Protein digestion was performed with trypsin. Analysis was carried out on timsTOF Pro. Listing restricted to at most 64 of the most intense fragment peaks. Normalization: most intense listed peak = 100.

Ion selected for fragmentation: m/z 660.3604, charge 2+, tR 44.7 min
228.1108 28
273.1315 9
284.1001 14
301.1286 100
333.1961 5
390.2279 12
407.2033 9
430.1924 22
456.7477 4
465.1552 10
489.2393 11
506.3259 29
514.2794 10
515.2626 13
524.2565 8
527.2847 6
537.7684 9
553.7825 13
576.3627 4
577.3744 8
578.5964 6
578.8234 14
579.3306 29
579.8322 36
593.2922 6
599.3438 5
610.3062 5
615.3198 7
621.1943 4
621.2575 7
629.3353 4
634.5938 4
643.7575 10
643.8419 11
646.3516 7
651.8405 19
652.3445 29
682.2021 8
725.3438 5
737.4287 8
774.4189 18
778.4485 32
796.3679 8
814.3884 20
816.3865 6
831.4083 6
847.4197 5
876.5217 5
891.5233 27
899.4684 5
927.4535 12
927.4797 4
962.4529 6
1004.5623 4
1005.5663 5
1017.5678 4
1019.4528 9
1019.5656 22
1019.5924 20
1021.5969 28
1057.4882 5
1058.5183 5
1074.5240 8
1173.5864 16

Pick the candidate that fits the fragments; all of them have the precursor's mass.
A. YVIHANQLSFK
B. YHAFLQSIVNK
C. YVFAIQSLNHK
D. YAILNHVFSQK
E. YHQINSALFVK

The answer is E. Matched ions (b and y): 2 for A, 5 for B, 2 for C, 2 for D and 12 for E.

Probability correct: 99%
Labelled peaks:
| m/z | ion |
|---|---|
| 506.3259 | y(4) |
| 577.3744 | y(5) |
| 778.4485 | y(7) |
| 891.5233 | y(8) |
| 1019.5924 | y(9) |
| 578.8234 | y(10)^2 |
| 301.1286 | b(2) |
| 814.3884 | b(7) |
| 927.4797 | b(8) |
| 1074.5240 | b(9) |
| 537.7684 | b(9)^2 |
| 1173.5864 | b(10) |
| 524.2565 | b(4)-H2O |
| 725.3438 | b(6)-H2O |
| 796.3679 | b(7)-H2O |
| 273.1315 | a(2) |
| 899.4684 | a(8) |
| 651.8405 | precursor-NH3^2 |
| 652.3445 | precursor-NH3^2 iso1 |